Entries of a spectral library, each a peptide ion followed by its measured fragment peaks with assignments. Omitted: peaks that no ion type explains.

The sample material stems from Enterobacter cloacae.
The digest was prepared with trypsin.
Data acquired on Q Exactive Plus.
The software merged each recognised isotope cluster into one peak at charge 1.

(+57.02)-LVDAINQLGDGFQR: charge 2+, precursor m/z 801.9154
120.081	324	imm F
143.118	999	a1
175.119	267	y1
185.129	51	int. AI
228.135	70	int. IN
242.187	895	a2
270.181	244	b2
286.148	50	y2-NH3
385.209	434	b3
456.247	472	b4
507.269	515	y4
679.315	373	y6
792.406	364	y7
811.429	50	b7
903.441	53	y8-NH3
920.467	147	y8
1034.506	693	y9
1147.586	274	y10
1218.628	222	y11
1333.651	998	y12
1432.715	95	y13
Posterior probability: 85%